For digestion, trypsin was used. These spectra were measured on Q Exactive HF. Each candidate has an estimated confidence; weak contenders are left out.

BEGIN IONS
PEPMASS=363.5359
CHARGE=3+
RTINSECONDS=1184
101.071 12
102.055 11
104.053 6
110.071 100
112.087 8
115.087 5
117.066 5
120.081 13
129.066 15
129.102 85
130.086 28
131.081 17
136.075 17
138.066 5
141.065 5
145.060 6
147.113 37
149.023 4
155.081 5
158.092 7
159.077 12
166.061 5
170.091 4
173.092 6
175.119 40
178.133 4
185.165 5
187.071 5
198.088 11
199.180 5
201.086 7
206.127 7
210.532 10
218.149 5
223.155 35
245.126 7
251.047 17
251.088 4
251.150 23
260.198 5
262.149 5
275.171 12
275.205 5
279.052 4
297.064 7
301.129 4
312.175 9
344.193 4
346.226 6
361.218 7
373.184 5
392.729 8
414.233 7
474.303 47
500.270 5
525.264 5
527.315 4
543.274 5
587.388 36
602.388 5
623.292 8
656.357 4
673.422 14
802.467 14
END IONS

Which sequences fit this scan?
1) AGSAEADKVIK (0.99)

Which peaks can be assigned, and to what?
101.07 = a2+, 102.06 = imm. E, 129.07 = b2+, 129.10 = y1-H2O+, 130.09 = y1-NH3+, 147.11 = y1+, 198.09 = b3-H2O+, 260.20 = y2+, 392.73 = y7-H2O++, 602.39 = y5+, 673.42 = y6+, 802.47 = y7+